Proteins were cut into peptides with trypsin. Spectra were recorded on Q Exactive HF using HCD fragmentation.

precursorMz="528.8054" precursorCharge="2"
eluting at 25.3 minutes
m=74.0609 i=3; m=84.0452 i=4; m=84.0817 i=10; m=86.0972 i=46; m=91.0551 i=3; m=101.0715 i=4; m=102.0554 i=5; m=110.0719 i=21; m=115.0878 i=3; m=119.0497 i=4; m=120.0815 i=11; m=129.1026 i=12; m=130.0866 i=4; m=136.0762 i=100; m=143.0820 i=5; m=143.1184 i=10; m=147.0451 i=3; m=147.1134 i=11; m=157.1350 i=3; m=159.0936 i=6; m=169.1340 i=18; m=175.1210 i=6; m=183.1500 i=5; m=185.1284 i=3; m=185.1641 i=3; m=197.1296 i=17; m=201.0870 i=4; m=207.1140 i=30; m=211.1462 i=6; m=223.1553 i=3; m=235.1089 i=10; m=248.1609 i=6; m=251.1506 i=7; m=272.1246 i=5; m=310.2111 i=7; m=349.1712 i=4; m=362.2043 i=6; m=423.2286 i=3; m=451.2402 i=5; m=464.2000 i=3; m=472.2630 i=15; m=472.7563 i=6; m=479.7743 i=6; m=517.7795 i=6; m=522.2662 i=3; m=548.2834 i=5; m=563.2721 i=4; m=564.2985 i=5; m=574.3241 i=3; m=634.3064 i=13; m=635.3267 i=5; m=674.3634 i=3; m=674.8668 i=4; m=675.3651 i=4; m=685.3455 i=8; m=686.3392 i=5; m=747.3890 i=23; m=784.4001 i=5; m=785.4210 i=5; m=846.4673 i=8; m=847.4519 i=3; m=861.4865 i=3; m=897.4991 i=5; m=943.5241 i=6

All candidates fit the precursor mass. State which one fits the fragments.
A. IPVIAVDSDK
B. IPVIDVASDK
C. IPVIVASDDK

A - IPVIAVDSDK. In terms of matched b and y ions, the counts are 11 for A, 9 for B and 9 for C.

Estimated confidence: confident
Assigned peaks: 147.1134 = y1, 349.1712 = y3, 464.2000 = y4, 563.2721 = y5, 634.3064 = y6, 747.3890 = y7, 846.4673 = y8, 943.5241 = y9, 472.2630 = y9²⁺, 211.1462 = b2, 310.2111 = b3, 129.1026 = y1-H2O, 130.0866 = y1-NH3, 183.1500 = a2, 84.0817 = immonium K-NH3, 86.0972 = immonium L/I